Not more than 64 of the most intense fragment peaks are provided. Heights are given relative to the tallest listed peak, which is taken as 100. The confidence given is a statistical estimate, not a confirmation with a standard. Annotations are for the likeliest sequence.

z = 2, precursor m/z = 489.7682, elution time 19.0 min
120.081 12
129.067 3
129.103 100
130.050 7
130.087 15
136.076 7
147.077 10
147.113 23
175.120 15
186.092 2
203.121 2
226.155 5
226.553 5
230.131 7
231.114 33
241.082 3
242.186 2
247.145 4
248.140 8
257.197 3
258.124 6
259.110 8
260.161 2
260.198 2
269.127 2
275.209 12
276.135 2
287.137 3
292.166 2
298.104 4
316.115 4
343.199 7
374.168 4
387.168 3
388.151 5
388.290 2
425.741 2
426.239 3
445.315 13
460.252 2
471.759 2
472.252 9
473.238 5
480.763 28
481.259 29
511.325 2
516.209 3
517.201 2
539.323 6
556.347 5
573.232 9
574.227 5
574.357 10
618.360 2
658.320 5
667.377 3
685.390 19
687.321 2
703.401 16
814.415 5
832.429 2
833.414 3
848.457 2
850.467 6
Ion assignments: 120.08 imm. F, 129.10 y1-H2O, 130.09 y1-NH3, 147.11 y1, 242.19 internal LK, 248.14 a2, 257.20 y2-H2O, 258.12 b2-H2O, 259.11 b2-NH3, 275.21 y2, 276.14 b2, 298.10 internal EEG-H2O, 316.12 internal EEG, 343.20 y6-H2O++, 387.17 b3-H2O, 388.15 b3-NH3, 388.29 y3, 425.74 y7++, 445.32 y4, 480.76 precursor-H2O++, 481.26 precursor-NH3++, 516.21 b4-H2O, 517.20 b4-NH3, 556.35 y5-H2O, 573.23 b5-H2O, 574.36 y5, 685.39 y6-H2O, 703.40 y6, 814.42 b7-H2O, 832.43 b7, 850.47 y7
Match: QFEEGLKK, 99%
Modifications: none | Calculated mass: 977.5182 Da | Mass error: +3.7 ppm | Matched intensity: 68% | Protein: Uncharacterized protein (Ferpe_1990, H9UEU5) | Position in protein: 182-189 | Observed mass: 977.522 Da | Specificity: one end was not made by the enzyme | Stretches of unproven order: none

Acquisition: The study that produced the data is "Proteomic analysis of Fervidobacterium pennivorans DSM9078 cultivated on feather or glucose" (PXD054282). The biological material was derived from Fervidobacterium pennivorans DSM 9078. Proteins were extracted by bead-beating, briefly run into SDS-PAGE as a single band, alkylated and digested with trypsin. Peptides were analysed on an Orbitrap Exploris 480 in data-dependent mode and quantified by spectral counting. The digesting enzyme was trypsin. Acquisition was done on Orbitrap Exploris 480.